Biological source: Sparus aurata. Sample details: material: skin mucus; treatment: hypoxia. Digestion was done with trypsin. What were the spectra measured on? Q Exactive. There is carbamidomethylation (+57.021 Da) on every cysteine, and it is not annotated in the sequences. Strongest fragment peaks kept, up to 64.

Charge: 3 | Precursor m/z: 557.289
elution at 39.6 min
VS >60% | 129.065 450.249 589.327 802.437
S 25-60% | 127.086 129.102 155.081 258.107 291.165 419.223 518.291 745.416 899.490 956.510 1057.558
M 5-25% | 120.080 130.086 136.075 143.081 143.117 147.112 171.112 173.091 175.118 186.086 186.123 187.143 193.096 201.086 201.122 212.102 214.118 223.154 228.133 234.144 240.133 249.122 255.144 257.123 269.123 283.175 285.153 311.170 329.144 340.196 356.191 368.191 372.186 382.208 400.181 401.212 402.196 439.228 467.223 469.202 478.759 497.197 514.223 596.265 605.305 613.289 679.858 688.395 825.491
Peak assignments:
147.112 y1+ +K
234.144 y2+ +S
291.165 y3+ +G
419.223 y4+ +Q
518.291 y5+ +V
589.327 y6+ +A
688.395 y7+ +V
745.416 y8+ +G
802.437 y9+ +G
899.490 y10+ +P
450.249 y10++
956.510 y11+ +G
478.759 y11++
1057.558 y12+ +T
129.065 b2+ +GA
258.107 b3+ +E
329.144 b4+ +A
400.181 b5+ +A
514.223 b6+ +N
613.289 b7+ +V
129.102 y1-H2O+
130.086 y1-NH3+
401.212 y4-H2O+
402.196 y4-NH3+
497.197 b6-NH3+
596.265 b7-NH3+
372.186 a5+
127.086 int GP-CO
143.081 int AA
143.117 int VA-CO
155.081 int GP
171.112 int VA
173.091 int AE-CO
186.086 int AN
186.123 int NV-CO
201.086 int AE
201.122 int VT
212.102 int GPG
214.118 int NV
228.133 int VQ
257.123 int AAN
269.123 int GPGG
285.153 int ANV
311.170 int PGGV
356.191 int AANV
382.208 int PGGVA
Shortlist:
#1 GAEAANVTGPGGVAVQGSK: very high, 99%
PTMs: none | Formula: C69H116N22O26 | Protein: Y box binding protein 1 (YBX1, A0A671THS3) | Residues: 82-100 | Protein's organism: Sparus aurata | Measured neutral mass: 1668.845 Da